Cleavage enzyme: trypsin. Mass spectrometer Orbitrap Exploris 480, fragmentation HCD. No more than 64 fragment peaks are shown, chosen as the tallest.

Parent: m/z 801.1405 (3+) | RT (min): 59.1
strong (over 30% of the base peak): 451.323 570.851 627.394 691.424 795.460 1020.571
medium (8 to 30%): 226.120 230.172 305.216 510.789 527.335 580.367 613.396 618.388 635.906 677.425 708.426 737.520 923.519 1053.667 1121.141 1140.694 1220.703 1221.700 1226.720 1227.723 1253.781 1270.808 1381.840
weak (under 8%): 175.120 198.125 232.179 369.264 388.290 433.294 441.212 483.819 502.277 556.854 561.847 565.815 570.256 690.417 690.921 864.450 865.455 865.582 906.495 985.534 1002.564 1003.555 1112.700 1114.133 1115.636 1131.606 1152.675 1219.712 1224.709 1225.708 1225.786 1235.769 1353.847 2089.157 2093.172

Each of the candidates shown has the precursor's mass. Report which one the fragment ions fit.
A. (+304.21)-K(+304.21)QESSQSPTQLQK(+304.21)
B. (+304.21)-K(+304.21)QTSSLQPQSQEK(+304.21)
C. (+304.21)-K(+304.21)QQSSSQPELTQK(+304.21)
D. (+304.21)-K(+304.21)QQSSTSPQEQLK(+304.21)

Best fit: B

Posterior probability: 99%
Ion assignments: 198.13: int QP-CO, 226.12: int QP, 305.22: whole tag, 369.26: b1^2, 433.29: b2^2, 441.21: int QPQS, 451.32: y1, 483.82: b3^2, 502.28: y6-NH3^2, 510.79: y6^2, 527.34: b4^2, 561.85: b5-H2O^2, 565.82: y7-H2O^2, 570.26: int PQSQE, 570.85: b5^2, 580.37: y2, 618.39: b6-H2O^2, 627.39: b6^2, 690.42: y3-H2O, 691.42: b7^2, 708.43: y3, 737.52: b1, 795.46: y4, 865.58: b2, 906.50: y5-NH3, 923.52: y5, 1002.56: y6-H2O, 1003.56: y6-NH3, 1020.57: y6, 1053.67: b4, 1112.70: a5, 1131.61: y7-NH3, 1140.69: b5, 1225.79: a6, 1235.77: b6-H2O, 1253.78: b6, 1353.85: a7, 1381.84: b7